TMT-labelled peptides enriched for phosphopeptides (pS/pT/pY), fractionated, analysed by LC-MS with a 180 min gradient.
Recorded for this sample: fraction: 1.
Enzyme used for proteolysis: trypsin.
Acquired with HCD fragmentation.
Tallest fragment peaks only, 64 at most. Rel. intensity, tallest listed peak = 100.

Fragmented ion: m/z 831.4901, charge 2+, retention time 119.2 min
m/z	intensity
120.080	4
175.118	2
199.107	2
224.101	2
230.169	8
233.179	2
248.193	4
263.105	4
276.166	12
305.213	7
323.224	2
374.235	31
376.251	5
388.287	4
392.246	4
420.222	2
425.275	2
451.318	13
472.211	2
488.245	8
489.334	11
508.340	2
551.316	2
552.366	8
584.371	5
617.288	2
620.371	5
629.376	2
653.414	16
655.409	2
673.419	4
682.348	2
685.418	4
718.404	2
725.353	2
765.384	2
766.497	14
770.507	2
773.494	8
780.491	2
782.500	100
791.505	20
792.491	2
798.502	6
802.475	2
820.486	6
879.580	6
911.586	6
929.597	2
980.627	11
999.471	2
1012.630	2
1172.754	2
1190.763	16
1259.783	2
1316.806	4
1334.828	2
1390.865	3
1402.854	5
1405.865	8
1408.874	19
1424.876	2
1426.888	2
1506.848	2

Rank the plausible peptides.
1. [TMTpro]-S[Phospho]PITIITTK[TMTpro], probability 0.99

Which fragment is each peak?
451.318 y1 | 552.366 y2 | 653.414 y3 | 766.497 y4 | 879.580 y5 | 980.627 y6 | 1190.763 y8 | 472.211 b1 | 682.348 b3 | 1172.754 y8-H2O | 584.371 b3-H3PO4 | 685.418 b4-H3PO4 | 765.384 b4-H2O | 798.502 b5-H3PO4 | 911.586 b6-H3PO4 | 1012.630 b7-H3PO4 | 782.500 prec-H3PO4^2+ | 425.275 int PITI | 305.213 whole tag